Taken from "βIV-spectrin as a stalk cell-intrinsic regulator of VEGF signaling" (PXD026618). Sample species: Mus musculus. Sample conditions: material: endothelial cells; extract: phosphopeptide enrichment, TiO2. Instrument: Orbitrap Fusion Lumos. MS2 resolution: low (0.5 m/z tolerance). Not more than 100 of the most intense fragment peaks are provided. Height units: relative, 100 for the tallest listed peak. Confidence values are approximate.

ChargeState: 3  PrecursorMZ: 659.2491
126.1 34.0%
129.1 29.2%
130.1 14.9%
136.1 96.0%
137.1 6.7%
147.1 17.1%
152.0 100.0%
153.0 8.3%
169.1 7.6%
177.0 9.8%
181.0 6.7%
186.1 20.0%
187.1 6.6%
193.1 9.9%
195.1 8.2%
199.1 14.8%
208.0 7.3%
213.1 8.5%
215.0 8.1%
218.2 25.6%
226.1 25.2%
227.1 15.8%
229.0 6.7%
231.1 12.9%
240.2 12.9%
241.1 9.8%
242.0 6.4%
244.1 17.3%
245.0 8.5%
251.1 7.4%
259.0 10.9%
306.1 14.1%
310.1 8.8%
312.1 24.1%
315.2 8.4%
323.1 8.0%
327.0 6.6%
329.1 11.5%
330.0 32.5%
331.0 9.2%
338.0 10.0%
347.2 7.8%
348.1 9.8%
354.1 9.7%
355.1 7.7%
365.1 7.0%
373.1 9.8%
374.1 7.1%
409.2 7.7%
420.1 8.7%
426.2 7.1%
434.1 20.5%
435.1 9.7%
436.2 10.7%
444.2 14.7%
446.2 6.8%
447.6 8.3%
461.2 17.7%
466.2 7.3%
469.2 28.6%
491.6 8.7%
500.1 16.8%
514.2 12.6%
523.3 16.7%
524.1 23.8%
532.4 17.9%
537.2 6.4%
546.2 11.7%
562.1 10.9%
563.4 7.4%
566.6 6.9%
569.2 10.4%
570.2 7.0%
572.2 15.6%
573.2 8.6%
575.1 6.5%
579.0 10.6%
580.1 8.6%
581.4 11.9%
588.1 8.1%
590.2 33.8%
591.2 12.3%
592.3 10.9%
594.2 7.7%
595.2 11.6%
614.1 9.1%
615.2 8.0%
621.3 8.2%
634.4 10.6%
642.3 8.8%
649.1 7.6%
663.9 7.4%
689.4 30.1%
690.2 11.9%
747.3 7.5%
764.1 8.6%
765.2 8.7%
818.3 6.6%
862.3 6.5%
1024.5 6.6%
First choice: GQLHGS(ph)SDES(ph)EVENEAK (tentative); alternatively GQLHGSS(ph)DES(ph)EVENEAK (tentative)
Positional isomers that this scan does not fully resolve.
Protein match: U3 small nucleolar RNA-associated protein 18 homolog (Utp18, Q5SSI6) | Organism: Mus musculus
Peak annotations, assuming the first: 147.1: y1; 218.2: y2; 347.2: y3; 461.2: y4; 590.2: y5; 689.4: y6; 818.3: y7; 186.1: b2; 436.2: b4; 747.3: b7; 862.3: b8; 129.1: y1-H2O; 572.2: y5-H2O; 169.1: b2-NH3; 595.2: b11-H3PO4 2+; 444.2: y4-NH3 or y8-H3PO4 2+; 591.2: y5 isotope; 690.2: y6 isotope